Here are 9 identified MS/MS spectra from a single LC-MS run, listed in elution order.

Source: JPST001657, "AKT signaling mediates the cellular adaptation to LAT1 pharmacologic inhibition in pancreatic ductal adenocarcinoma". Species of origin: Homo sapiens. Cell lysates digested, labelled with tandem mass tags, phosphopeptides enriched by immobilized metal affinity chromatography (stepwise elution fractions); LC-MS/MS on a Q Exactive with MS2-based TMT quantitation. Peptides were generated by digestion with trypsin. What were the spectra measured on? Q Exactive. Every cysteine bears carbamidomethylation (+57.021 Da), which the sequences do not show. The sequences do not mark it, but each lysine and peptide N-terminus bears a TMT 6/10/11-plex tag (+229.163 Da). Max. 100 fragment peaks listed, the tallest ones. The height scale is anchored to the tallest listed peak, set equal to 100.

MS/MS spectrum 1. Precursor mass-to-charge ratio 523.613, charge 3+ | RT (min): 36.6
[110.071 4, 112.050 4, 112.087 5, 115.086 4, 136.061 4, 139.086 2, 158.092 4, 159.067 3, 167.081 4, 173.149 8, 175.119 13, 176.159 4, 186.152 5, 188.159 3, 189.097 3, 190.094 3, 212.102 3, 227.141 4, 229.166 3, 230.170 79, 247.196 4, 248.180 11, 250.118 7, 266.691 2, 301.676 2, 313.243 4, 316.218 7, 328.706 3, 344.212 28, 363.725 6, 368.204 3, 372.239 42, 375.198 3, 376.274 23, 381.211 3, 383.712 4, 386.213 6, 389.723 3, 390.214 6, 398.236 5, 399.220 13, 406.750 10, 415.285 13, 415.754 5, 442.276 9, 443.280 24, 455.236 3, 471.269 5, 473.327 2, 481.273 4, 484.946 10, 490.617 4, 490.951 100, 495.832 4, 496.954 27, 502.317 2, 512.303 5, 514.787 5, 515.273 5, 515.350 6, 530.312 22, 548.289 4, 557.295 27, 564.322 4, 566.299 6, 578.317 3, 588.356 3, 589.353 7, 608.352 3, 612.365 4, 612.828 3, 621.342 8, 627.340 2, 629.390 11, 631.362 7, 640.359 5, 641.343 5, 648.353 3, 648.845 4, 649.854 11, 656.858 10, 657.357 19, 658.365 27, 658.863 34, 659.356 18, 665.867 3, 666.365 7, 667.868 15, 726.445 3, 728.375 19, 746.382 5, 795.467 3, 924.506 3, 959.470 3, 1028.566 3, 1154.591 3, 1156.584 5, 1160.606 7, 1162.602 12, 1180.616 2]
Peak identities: y1 +K 376.274, y2²⁺ +R 266.691, y4²⁺ +PN 372.239, b1 +N 344.212, b2 +V 443.280, b3 +S 530.312, b4 +E 659.356, y2-NH3 515.350, y3-NH3 629.390, y4-NH3 726.445, y4-NH3²⁺ 363.725, y5-H3PO4²⁺ 406.750, y6-H3PO4²⁺ 471.269, y7-H3PO4 1028.566, y7-H3PO4²⁺ 514.787, y8-H3PO4²⁺ 564.322, b3-H2O 512.303, b4-H2O 641.343, b5-H3PO4 728.375, b8-H3PO4²⁺ 548.289, a1 316.218, a2 415.285, a3 502.317, a4 631.362, p-H3PO4³⁺ 490.951, int(PNR) 368.204, Imm-R-NH3 112.087, cleaved tag 230.170
Ranking: {"NVSES(ph)PNRK": "99%"}
Elemental formula: C57[13C]8H112N17[15N]2O23P | Precursor neutral mass: 1567.817 Da

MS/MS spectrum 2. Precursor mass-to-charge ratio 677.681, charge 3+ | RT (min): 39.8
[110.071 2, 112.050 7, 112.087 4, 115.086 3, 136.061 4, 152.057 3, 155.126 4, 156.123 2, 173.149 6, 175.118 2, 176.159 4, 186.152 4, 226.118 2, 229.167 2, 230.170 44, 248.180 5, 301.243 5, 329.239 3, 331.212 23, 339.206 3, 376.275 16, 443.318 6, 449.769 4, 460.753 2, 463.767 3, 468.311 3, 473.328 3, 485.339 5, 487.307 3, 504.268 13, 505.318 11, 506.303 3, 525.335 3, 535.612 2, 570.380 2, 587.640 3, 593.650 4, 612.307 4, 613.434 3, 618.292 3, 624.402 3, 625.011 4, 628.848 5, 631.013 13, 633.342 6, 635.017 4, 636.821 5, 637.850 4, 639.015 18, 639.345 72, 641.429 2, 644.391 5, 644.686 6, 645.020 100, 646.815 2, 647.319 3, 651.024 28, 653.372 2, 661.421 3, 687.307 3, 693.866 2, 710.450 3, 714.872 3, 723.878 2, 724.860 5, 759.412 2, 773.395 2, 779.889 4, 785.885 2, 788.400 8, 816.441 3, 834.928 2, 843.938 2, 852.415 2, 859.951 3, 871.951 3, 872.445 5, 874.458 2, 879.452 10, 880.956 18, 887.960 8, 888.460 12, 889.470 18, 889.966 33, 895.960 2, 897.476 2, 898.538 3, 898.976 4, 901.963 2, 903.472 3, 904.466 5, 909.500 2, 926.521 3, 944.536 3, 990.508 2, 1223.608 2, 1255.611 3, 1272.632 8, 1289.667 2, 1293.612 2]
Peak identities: y1 +K 376.275, y2 +E 505.318, y3 +R 661.421, y3²⁺ 331.212, y6²⁺ +SGD 460.753, y7²⁺ +S 504.268, y9 +SE 1223.608, y9²⁺ 612.307, b1 +V 329.239, b2 +R 485.339, b4 +GV 641.429, y2-H2O 487.307, y3-NH3 644.391, y4-NH3 759.412, y5-NH3 816.441, y6-NH3 903.472, y7-NH3 990.508, y10-H3PO4²⁺ 646.815, y12-H3PO4²⁺ 724.860, b2-NH3 468.311, b3-NH3 525.335, b4-NH3 624.402, b5-H3PO4 710.450, b7-H3PO4 926.521, b7-H3PO4²⁺ 463.767, b11-H3PO4 1272.632, b11-H3PO4²⁺ 636.821, b12-H3PO4²⁺ 714.872, a1 301.243, a4 613.434, p-H3PO4³⁺ 645.020, Imm-R-NH3 112.087, cleaved tag 230.170, y10-H3PO4²⁺ isotope 647.319
Ranking: {"VRGVS(ph)SESSGDREK": "98%"}
Elemental formula: C74[13C]8H142N23[15N]2O32P | Precursor neutral mass: 2030.021 Da

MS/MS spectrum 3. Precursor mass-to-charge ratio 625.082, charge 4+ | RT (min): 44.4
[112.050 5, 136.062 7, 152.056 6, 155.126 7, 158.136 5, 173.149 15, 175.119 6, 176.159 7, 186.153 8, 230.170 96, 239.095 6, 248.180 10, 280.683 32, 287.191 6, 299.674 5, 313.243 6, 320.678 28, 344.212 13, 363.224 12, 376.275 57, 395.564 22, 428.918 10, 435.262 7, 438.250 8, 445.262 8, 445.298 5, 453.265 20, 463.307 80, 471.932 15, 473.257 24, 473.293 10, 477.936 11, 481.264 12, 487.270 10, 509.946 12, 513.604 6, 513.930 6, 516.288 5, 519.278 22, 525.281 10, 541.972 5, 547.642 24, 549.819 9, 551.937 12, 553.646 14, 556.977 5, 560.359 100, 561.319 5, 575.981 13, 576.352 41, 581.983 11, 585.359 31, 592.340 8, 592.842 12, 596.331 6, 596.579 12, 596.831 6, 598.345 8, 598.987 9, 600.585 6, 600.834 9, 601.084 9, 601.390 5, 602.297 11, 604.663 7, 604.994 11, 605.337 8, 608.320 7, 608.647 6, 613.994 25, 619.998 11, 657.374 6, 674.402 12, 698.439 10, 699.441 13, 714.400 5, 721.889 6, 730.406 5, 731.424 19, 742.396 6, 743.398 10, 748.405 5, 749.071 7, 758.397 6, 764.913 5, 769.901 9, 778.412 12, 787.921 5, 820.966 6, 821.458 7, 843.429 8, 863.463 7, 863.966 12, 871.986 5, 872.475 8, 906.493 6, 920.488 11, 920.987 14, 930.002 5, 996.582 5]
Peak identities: y1 +K 376.275, y2 +S 463.307, y3 +P 560.359, y3²⁺ 280.683, y4 +N 674.402, y5 +G 731.424, b1 +N 344.212, b2 +E 473.257, b3 +E 602.297, b4 +R 758.397, b9³⁺ 551.937, y2-H2O 445.298, y4-NH3 657.374, y5-NH3 714.400, b5-NH3²⁺ 549.819, b6-H3PO4²⁺ 592.842, b9-H3PO4²⁺ 778.412, b11-H3PO4²⁺ 863.463, b12-H3PO4²⁺ 920.488, a2 445.262, a4 730.406, p-H3PO4⁴⁺ 600.585, cleaved tag 230.170, p-H3PO4⁴⁺ isotope 600.834, p-H3PO4⁴⁺ 2nd isotope 601.084, b11-H3PO4²⁺ isotope 863.966, b12-H3PO4²⁺ isotope 920.987
Ranking: {"NEERKS(ph)QENLGNPSK": "99%"}
Elemental formula: C93[13C]12H177N27[15N]3O37P | Precursor neutral mass: 2496.299 Da

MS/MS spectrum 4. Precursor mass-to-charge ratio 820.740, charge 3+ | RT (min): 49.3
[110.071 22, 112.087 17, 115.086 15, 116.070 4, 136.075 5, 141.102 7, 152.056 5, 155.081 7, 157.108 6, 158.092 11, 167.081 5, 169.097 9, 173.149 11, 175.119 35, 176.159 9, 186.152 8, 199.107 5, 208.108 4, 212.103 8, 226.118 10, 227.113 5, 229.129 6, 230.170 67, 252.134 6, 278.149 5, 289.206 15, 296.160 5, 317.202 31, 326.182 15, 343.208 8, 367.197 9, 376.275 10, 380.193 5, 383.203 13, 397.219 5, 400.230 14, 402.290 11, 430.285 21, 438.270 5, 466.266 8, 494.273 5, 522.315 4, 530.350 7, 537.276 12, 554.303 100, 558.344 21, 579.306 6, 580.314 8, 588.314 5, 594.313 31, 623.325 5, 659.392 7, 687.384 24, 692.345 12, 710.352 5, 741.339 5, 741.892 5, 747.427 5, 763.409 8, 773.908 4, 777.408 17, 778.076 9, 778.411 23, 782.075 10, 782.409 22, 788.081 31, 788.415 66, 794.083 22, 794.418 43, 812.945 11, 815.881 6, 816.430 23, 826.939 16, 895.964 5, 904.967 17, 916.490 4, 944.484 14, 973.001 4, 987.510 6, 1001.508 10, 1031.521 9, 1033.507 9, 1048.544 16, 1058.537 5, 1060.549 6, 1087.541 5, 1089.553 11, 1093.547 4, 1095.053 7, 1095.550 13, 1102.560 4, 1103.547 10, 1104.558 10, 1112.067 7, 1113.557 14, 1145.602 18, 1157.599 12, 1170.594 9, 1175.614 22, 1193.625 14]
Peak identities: y1 +R 175.119, y3 +PA 343.208, y4 +G 400.230, y5²⁺ +G 229.129, y6 +P 554.303, b1 +S 317.202, b2 +L 430.285, b3 +Q 558.344, b4 +E 687.384, b5 +E 816.430, b6 +Q 944.484, b7 +S 1031.521, b8²⁺ +R 594.313, b11²⁺ +PPT 741.892, b12²⁺ +A 777.408, b13²⁺ +V 826.939, y1-H2O 157.108, y1-NH3 158.092, y3-NH3 326.182, y4-NH3 383.203, y6-NH3 537.276, y7-H3PO4 623.325, y8-H3PO4 710.352, y13-H3PO4 1175.614, y13-H3PO4²⁺ 588.314, y16-H3PO4²⁺ 773.908, b8-NH3 1170.594, b15-H3PO4²⁺ 904.967, a1 289.206, a2 402.290, a3 530.350, a4 659.392, a6 916.490, p-H3PO4³⁺ 788.081, int(PA-CO) 141.102, int(PG) 155.081, int(PA) 169.097, int(PT) 199.107, int(PGG) 212.103, int(GPA) 226.118, int(PPT-H2O) 278.149, int(PPT) 296.160, int(PPTA) 367.197, int(PGGPA) 380.193, int(PPTAV) 466.266, Imm-R-NH3 112.087, cleaved tag 230.170, p-H3PO4³⁺ isotope 788.415
Ranking: {"SLQEEQSRPPTAVSS(ph)PGGPAR": "95%"}
Elemental formula: C97[13C]4H168N30[15N]O38P | Precursor neutral mass: 2459.198 Da

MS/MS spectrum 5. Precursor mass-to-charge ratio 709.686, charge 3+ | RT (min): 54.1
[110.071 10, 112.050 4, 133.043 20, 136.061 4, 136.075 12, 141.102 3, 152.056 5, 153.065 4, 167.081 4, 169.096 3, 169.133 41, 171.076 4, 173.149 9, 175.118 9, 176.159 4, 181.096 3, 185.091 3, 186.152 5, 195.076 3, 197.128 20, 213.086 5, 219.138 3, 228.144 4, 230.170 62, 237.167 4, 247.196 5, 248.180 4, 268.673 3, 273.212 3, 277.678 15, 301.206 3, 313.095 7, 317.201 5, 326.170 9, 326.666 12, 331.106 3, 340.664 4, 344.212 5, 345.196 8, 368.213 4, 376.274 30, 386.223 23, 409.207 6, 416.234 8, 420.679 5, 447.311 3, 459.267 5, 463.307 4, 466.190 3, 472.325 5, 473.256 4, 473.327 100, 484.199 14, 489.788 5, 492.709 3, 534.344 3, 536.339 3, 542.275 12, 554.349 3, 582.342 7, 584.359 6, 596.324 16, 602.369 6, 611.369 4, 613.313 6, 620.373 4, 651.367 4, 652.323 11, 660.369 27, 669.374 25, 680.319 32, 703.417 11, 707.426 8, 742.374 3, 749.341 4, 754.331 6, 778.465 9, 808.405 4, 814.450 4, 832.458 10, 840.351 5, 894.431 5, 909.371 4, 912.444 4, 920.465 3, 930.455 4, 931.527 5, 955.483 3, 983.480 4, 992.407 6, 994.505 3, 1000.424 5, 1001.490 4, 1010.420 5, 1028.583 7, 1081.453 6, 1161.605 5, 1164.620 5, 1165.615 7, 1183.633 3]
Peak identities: y1 +K 376.274, y2 +P 473.327, y2²⁺ 237.167, y3 +E 602.369, y4 +T 703.417, y5 +E 832.458, y6 +V 931.527, y7 +P 1028.583, b1 +S 317.201, b2 +S(ph) 484.199, b4 +PV 680.319, b5 +C 840.351, y3-H2O 584.359, y5-H2O 814.450, y9-NH3 1183.633, b2-H3PO4 386.223, b2-H2O 466.190, b4-H3PO4 582.342, b5-H3PO4 742.374, b6-H2O 909.371, b7-H3PO4 930.455, b7-H2O 1010.420, b8-H3PO4 1001.490, b8-H2O 1081.453, a4 652.323, int(PVE) 326.170, Imm-C(cam) 133.043, cleaved tag 230.170
Ranking: {"SS(ph)PVCSTAPVETEPK": "98%"}
Elemental formula: C82[13C]8H150N19[15N]2O33PS | Precursor neutral mass: 2126.036 Da

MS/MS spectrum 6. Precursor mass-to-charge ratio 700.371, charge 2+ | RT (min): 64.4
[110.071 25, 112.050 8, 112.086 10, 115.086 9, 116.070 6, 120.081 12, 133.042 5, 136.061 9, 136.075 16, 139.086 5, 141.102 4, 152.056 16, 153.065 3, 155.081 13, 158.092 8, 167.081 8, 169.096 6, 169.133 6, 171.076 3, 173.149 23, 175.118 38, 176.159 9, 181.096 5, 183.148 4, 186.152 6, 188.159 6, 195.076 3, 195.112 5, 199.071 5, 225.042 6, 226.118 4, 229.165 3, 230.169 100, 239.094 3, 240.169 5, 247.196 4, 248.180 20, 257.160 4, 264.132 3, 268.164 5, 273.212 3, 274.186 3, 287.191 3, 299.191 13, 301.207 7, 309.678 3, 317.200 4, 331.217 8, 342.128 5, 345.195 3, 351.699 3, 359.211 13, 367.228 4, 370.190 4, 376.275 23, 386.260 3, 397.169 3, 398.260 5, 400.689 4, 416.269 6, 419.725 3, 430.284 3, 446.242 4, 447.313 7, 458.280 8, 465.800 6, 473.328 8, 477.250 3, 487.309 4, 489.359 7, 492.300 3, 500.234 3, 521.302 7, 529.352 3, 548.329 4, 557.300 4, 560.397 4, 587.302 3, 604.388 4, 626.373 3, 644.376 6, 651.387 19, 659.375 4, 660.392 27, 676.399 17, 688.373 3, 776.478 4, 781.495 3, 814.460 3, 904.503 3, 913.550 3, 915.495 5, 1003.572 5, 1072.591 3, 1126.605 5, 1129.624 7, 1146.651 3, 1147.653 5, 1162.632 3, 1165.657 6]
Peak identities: y1 +R 175.118, y2 +V 274.186, y6 676.399, y8 +ID 904.503, y9 +V 1003.572, b1 +S(ph) 397.169, y1-NH3 158.092, y2-NH3 257.160, y6-NH3 659.375, b2-H3PO4 398.260, b4-H3PO4 626.373, b6-H3PO4 814.460, b7-H3PO4 915.495, p-H3PO4²⁺ 651.387, Imm-R-NH3 112.086, cleaved tag 230.169
Ranking: {"S(ph)VIDTSTIVR": "98%"}
Elemental formula: C54[13C]4H104N14[15N]O22P | Precursor neutral mass: 1398.727 Da

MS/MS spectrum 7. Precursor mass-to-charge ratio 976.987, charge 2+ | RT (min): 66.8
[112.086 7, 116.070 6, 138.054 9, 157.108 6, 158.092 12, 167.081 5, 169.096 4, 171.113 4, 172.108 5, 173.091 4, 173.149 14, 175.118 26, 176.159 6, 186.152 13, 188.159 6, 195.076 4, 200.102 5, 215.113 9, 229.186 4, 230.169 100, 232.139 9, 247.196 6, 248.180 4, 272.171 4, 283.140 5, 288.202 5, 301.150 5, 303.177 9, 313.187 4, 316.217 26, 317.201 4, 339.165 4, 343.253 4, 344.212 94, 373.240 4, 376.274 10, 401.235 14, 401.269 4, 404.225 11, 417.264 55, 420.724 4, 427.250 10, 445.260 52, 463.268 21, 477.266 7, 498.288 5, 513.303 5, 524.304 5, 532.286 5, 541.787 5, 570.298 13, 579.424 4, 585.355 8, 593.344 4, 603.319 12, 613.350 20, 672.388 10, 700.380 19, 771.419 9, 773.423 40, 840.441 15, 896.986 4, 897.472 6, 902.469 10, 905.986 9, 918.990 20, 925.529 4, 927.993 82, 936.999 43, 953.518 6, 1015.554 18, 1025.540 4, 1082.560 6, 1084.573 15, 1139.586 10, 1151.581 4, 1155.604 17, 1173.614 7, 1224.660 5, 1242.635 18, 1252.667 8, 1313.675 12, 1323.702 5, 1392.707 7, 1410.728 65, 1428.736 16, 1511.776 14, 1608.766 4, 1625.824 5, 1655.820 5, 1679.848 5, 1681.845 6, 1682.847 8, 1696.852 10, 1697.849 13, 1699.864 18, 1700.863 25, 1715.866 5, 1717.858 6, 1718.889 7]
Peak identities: y1 +R 175.118, y2 +G 232.139, y3 +A 303.177, y4 +T 404.225, y5 +Q 532.286, y6 +A 603.319, y8 +GL 773.423, y9 +E 902.469, y10 +L 1015.554, b1 +N 344.212, b2 +T 445.260, b4 +PA 613.350, b5 +S 700.380, b6 +A 771.419, y1-H2O 157.108, y1-NH3 158.092, y2-NH3 215.113, y11-H3PO4 1084.573, y12-H3PO4 1155.604, y13-H3PO4 1242.635, y14-H3PO4 1313.675, y15-H3PO4 1410.728, y16-H3PO4 1511.776, b2-H2O 427.250, b3-H2O 524.304, b7-H3PO4 840.441, b8-H3PO4 953.518, b9-H3PO4 1082.560, b10-H3PO4 1139.586, b11-H3PO4 1252.667, b12-H3PO4 1323.702, a1 316.217, a2 417.264, a4 585.355, a5 672.388, p-H3PO4²⁺ 927.993, int(PA) 169.096, int(GL) 171.113, int(AQ-CO) 172.108, int(TA) 173.091, int(AQ) 200.102, int(AQT-H2O) 283.140, int(AQT) 301.150, int(LAQ) 313.187, Imm-R-NH3 112.086, cleaved tag 230.169
Ranking: {"NTPASAS(ph)LEGLAQTAGR": "99%"}
Elemental formula: C75[13C]4H135N23[15N]O31P | Precursor neutral mass: 1951.959 Da

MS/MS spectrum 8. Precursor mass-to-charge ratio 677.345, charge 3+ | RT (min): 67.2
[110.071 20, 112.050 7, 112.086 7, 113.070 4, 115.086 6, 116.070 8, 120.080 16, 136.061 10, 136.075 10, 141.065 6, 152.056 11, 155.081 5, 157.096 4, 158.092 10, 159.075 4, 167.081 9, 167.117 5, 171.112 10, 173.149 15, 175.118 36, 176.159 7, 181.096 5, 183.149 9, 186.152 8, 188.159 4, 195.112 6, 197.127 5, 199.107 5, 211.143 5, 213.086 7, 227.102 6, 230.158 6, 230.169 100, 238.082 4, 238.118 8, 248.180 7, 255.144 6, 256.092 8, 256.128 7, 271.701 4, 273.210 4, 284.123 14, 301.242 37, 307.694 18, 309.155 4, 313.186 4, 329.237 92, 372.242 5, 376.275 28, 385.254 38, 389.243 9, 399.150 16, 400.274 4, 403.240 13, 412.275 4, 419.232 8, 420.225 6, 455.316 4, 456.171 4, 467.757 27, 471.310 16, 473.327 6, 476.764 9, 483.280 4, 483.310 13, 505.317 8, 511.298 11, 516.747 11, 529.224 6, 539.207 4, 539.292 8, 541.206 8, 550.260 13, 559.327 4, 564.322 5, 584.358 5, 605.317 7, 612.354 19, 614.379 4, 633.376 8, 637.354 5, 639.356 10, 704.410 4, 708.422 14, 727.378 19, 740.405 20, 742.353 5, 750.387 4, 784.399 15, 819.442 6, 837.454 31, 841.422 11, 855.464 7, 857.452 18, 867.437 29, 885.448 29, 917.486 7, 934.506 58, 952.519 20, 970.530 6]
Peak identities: y1 +R 175.118, y3 +PL 385.254, y9²⁺ 516.747, b1 +V 329.237, b3 +PG 483.310, b4 +E 612.354, b5 +D 727.378, b6 +G 784.399, b7 +T 885.448, y1-NH3 158.092, y5-H3PO4 511.298, y6-H3PO4 639.356, y7-H3PO4 740.405, y8-H3PO4 837.454, y8-H3PO4²⁺ 419.232, y9-H3PO4 934.506, y9-H3PO4²⁺ 467.757, b7-H2O 867.437, a1 301.242, a3 455.316, a4 584.358, a7 857.452, int(GT-H2O) 141.065, int(PG) 155.081, int(GT) 159.075, int(PP-CO) 167.117, int(PT-CO) 171.112, int(PT-H2O) 181.096, int(LP-CO) 183.149, int(PP) 195.112, int(PT) 199.107, int(LP) 211.143, int(PGE) 284.123, int(PGED) 399.150, int(PGEDG) 456.171, Imm-R-NH3 112.086, cleaved tag 230.169
Ranking: {"VPGEDGTLPPTQGS(ph)PLR": "99%"}
Elemental formula: C82[13C]4H142N22[15N]O31P | Precursor neutral mass: 2029.013 Da

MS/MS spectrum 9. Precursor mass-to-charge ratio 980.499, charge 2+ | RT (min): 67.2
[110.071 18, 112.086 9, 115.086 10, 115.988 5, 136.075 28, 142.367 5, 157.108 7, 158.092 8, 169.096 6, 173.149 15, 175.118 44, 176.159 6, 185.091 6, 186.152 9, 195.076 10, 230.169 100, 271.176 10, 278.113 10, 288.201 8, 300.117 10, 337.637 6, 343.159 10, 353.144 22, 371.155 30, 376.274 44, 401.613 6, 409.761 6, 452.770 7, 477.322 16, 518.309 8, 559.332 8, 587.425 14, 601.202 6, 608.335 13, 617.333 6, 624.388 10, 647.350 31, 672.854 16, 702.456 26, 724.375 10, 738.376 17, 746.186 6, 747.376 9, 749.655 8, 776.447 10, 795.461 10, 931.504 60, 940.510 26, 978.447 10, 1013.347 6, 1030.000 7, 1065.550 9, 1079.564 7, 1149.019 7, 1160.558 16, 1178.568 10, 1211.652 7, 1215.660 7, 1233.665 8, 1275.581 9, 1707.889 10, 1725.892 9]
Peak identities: y1 +R 175.118, y2 +L 288.201, y4 +MV 518.309, y5 +E 647.350, y8 +SED 978.447, b1 +K 587.425, b2 +D 702.456, y1-H2O 157.108, y1-NH3 158.092, y2-NH3 271.176, y10-H3PO4 1160.558, y11-H3PO4 1275.581, b7-H3PO4 1215.660, b7-H3PO4²⁺ 608.335, b8-H3PO4²⁺ 672.854, b9-H3PO4²⁺ 738.376, p-H3PO4²⁺ 931.504, Imm-R-NH3 112.086, cleaved tag 230.169
Ranking: {"KDS(ph)ISEDEMVLR": "90%", "KDSIS(ph)EDEMVLR": "10%"}
Too few site-determining ions to place the modification firmly.
Elemental formula: C74[13C]8H141N18[15N]2O30PS | Precursor neutral mass: 1958.983 Da